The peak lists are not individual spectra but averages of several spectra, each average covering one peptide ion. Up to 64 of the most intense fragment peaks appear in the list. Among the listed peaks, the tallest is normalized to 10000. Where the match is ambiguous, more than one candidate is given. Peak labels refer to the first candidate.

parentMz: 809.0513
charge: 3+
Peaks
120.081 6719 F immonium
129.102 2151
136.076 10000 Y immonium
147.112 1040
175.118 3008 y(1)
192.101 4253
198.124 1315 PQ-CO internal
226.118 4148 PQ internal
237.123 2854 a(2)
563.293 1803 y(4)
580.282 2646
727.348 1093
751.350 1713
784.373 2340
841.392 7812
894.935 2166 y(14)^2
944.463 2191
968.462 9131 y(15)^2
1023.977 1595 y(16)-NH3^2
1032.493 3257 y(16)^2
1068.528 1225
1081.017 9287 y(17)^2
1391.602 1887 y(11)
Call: YTPQFQLRPSYSSC[Carbamidomethyl]FPQYR
Confidence in the match: probable, 90%
Mods: carbamidomethylation on C14
Chemical formula: C111H157N29O31S
Calculated mass: 2424.1321 Da
Matched intensity: 68%
Cleavages seen: 7 of 18
From protein: Keratinocyte proline-rich protein (KPRP, Q5T749)
Organism: Homo sapiens
Stretches of unproven order: Y1-T2, Q6-R8, P9-F15, P16-Y18

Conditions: The analysed material came from Homo sapiens. Acquired with HCD fragmentation.